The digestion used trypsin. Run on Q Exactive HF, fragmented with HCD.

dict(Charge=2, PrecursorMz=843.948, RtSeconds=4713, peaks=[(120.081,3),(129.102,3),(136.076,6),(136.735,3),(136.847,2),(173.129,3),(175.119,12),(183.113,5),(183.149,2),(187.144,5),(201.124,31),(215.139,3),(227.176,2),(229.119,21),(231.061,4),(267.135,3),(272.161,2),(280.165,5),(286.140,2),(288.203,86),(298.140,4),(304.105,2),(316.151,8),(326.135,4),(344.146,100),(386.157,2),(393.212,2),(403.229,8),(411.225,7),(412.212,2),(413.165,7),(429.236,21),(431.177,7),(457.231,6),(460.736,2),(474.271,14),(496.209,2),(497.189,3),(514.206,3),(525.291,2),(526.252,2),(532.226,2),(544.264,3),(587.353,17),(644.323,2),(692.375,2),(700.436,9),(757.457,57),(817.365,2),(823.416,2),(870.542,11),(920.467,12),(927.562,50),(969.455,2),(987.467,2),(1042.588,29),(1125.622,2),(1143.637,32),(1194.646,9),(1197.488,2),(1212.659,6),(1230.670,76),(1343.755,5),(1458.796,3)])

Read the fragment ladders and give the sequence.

The uncharged mass of the precursor at m/z 843.948 (2+) is 1685.881 Da.

y series, reading in from the C-terminus, initial value water plus a proton (19.018):
y1 175.119: +156.101 = R
y2 288.203: +113.084 = L/I
y3 403.229: +115.026 = D
y4 474.271: +71.042 = A
y5 587.353: +113.082 = L/I
y6 700.436: +113.083 = L/I
y7 757.457: +57.021 = G
y8 870.542: +113.085 = L/I
y9 927.562: +57.020 = G
y10 1042.588: +115.026 = D
y11 1143.637: +101.049 = T
y12 1230.670: +87.033 = S
y13 1343.755: +113.085 = L/I
From the last y ion to the whole peptide (MH+): 343.13 = a gap (residues unknown)

In the b series, reading runs from the N-terminus and begins at a proton (1.007):
b2 229.119: +228.112 = possibly D + L/I, or E + V, or M + P (order not shown)
b3 344.146: +115.027 = D
b4 457.231: +113.085 = L/I
b5 544.264: +87.033 = S
b ion 817.365: +273.101 = possibly S + W (order not shown)
b ion 987.467: +170.102 = possibly A + V, or G + L/I (order not shown)

From these steps alone: (228.112 Da)DLSTDGLGLLADLR. Leu and Ile weigh the same, so both are written L.

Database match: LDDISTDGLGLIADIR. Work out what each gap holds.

228.112 = LD (calculated 228.111)
Its calculated mass is 1685.884 Da, and the precursor gives 1685.881.

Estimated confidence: very high
Peak labels: 175.119 = y1, 201.124 = a2, 227.176 = int(LI), 229.119 = b2, 231.061 = int(DD), 286.140 = int(DGL), 288.203 = y2, 316.151 = a3, 326.135 = b3-H2O, 344.146 = b3, 403.229 = y3, 429.236 = a4, 431.177 = int(DDIS), 457.231 = b4, 474.271 = y4, 526.252 = b5-H2O, 544.264 = b5, 587.353 = y5, 700.436 = y6, 757.457 = y7, 817.365 = b8, 870.542 = y8, 927.562 = y9, 969.455 = b10-H2O, 987.467 = b10, 1042.588 = y10, 1125.622 = y11-H2O, 1143.637 = y11, 1212.659 = y12-H2O, 1230.670 = y12, 1343.755 = y13